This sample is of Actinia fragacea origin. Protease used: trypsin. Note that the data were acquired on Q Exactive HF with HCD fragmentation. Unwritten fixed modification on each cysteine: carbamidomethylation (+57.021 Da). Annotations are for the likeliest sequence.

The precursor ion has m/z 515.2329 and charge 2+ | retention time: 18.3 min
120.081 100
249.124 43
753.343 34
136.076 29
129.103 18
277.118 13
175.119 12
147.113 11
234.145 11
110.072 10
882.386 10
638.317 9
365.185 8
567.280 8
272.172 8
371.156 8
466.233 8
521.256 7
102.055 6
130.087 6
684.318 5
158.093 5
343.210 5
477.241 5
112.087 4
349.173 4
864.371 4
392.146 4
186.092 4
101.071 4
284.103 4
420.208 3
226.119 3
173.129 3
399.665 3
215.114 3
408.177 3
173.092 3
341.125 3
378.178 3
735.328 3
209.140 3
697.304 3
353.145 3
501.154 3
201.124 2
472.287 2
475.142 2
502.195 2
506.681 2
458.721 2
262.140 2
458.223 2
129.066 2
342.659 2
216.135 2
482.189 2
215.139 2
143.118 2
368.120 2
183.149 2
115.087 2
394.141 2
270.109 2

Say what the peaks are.
147.11 y1, 234.15 y2, 365.19 y3, 466.23 y4, 567.28 y5, 638.32 y6, 753.34 y7, 882.39 y8, 277.12 b2, 392.15 b3, 129.10 y1-H2O, 130.09 y1-NH3, 216.14 y2-H2O, 735.33 y7-H2O, 864.37 y8-H2O, 249.12 a2, 173.09 int(AT), 102.06 Imm-E, 120.08 Imm-F

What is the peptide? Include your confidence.
FEDATTMSK, probability 0.99

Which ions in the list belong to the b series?
b2 and b3.

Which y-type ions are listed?
y1, y2, y3, y4, y5, y6, y7 and y8.

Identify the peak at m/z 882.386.
You are looking at y8 at m/z 882.386, which corresponds to the last 8 residues (EDATTMSK), charge 1+.

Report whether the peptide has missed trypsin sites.
There are none.